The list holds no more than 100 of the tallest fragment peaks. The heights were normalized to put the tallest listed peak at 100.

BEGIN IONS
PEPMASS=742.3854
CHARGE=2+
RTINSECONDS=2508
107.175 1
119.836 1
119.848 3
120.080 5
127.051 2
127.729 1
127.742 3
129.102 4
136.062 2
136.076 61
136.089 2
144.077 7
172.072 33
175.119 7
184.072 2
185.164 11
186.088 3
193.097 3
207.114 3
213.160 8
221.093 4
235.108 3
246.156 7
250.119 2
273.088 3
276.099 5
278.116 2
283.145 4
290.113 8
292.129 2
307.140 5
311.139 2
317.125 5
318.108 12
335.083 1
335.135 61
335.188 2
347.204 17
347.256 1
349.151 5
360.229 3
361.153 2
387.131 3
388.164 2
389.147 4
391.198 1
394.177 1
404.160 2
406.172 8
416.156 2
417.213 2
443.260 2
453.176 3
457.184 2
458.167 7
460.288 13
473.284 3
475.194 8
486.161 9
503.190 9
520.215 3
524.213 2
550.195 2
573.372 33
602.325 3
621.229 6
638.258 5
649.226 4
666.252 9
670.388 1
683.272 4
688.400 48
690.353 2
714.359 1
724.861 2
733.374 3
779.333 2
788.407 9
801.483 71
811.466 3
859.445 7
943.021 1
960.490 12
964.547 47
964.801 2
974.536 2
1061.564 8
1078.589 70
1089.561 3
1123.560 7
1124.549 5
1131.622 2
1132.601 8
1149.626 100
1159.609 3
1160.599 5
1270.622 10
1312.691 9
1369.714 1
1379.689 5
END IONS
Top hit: NGYANYLDLLTAR
Confidence: 99%
Modified residues: none | Theoretical neutral mass: 1482.7467 Da | Precursor error: +6.4 ppm | Explained intensity: 76% | Species: Cellulophaga lytica | Residues the ladder does not order: none
Fragment assignments: y1 175.119, y2 246.156, y3 347.204, y4 460.288, y5 573.372, y6 688.400, y7 801.483, y8 964.547, y9 1078.589, y10 1149.626, y11 1312.691, y12 1369.714, b2 172.072, b3 335.135, b4 406.172, b5 520.215, b6 683.272, y4-NH3 443.260, y6-H2O 670.388, y9-NH3 1061.564, y10-H2O 1131.622, y10-NH3 1132.601, b3-H2O 317.125, b3-NH3 318.108, b4-H2O 388.164, b4-NH3 389.147, b5-NH3 503.190, b6-NH3 666.252, b7-NH3 779.333, a2 144.077, a3 307.140, precursor-H2O^2+ 733.374, int AN 186.088, int GY-CO 193.097, int YA-CO 207.114, int GY 221.093, int YA 235.108, int NY-CO 250.119, int NY 278.116, int GYA 292.129, int YAN 349.151, int NYL 391.198, immonium Y 136.076
Another precursor seems to contribute: LVFYTAWEIANR [z=2] - b2 213.160, b3 360.229, y4 473.284, y5 602.325, y6 788.407, y7 859.445, y8 960.490, y9 1123.560, y10 1270.622

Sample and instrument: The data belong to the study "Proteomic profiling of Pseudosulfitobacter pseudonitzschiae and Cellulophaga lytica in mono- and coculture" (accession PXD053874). The study covers Cellulophaga lytica and Pseudosulfitobacter pseudonitzschiae. Sample conditions: material: cells from agar colonies; medium: RMAR agar (1.2% agar). Enzyme used for proteolysis: trypsin. Instrument = Orbitrap Exploris 480; fragmentation = HCD.